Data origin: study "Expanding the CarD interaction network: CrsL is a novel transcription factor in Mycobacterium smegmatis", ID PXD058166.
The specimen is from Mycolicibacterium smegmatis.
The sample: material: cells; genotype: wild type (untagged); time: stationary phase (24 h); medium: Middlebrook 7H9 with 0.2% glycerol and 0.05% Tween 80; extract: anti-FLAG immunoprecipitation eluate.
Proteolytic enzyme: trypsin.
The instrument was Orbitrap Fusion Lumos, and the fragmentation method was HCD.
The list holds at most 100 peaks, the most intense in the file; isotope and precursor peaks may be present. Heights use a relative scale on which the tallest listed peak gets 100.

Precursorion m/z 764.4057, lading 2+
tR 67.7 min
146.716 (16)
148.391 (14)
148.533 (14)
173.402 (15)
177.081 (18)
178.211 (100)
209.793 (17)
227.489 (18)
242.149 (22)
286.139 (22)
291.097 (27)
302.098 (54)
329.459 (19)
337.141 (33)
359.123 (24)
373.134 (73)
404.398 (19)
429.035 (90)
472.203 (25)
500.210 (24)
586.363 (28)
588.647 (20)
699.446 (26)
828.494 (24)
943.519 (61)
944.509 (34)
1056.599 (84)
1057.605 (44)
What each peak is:
  586.363 y6
  699.446 y7
  828.494 y8
  943.519 y9
  1056.599 y10
  302.098 b3
  373.134 b4
  472.203 b5
  242.149 int. AAV
  286.139 int. DAV
  1057.605 y10 iso1
Suggested sequence: ADDAVIDELAAAVVR (99%)
Mods: none
Elemental formula: C65H110N18O24
Calculated monoisotopic mass: 1526.7940 Da
Error: +1.8 ppm
Bond coverage: 7 of 14
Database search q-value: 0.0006
Neutral mass: 1526.797 Da
Specificity: one end was not made by the enzyme
Residues the ladder does not order: A1-D3, A10-R15